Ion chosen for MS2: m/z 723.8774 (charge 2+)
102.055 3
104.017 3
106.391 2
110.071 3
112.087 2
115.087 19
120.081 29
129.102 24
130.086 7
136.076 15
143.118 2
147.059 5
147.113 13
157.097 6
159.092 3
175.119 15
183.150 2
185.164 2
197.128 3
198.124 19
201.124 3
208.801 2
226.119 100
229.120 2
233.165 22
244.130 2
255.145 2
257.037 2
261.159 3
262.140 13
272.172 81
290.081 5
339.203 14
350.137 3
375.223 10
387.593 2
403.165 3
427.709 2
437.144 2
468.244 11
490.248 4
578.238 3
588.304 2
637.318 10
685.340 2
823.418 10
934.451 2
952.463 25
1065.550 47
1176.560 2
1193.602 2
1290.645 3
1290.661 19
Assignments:
m/z 147.113: y1
m/z 262.140: y2
m/z 375.223: y3
m/z 490.248: y4
m/z 637.318: y5
m/z 823.418: y7
m/z 952.463: y8
m/z 1065.550: y9
m/z 1193.602: y10
m/z 1290.661: y11
m/z 157.097: b2
m/z 130.086: y1-NH3
m/z 244.130: y2-H2O
m/z 934.451: y8-H2O
m/z 588.304: y10-H2O²⁺
m/z 129.102: a2
m/z 339.203: int(PQI)
m/z 350.137: int(SFD)
m/z 468.244: int(PQIE)
m/z 102.055: immonium E
m/z 120.081: immonium F
Top candidate: GVPQIEVSFDIDK
Match probability: 99%
Modified residues: none | Molecular formula: C65H103N15O22 | Calculated mass: 1445.7402 Da | Precursor mass error: +0.0 ppm | Matched intensity: 43% | Precursor neutral mass: 1445.740 Da

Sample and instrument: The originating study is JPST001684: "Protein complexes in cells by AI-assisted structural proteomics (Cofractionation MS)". The sample was prepared from Bacillus subtilis subsp. subtilis str. 168. The sample: strain: 168. Protease for the digest: trypsin. Run on Q Exactive.